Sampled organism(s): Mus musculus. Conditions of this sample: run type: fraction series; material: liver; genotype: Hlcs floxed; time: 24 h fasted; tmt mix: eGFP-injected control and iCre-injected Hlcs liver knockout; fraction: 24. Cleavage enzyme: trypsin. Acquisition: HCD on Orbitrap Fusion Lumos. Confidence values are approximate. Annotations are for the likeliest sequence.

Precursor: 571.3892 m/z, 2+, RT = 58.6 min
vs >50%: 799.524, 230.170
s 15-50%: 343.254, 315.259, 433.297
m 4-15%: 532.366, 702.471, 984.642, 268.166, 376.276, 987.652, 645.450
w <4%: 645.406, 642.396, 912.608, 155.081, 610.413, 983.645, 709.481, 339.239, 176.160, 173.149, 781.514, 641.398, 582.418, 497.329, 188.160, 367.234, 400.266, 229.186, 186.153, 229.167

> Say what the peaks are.
y1 +K[+229.1629] 376.276
y2 +G 433.297
y3 +V 532.366
y4 +L 645.450
y5 +G 702.471
y6 +P 799.524
y6^2 400.266
b1 +[+229.1629]-I 343.254
b3 +PG 497.329
b4 +L 610.413
b5 +V 709.481
a1 315.259
a4 582.418
int(PG) 155.081
int(PGL) 268.166
int(PGLV) 367.234
whole tag 230.170

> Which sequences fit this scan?
[+229.1629]-IPGLVGK[+229.1629] [99%]

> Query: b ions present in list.
b1, b3, b4 and b5.

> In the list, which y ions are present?
y1, y2, y3, y4, y5 and y6.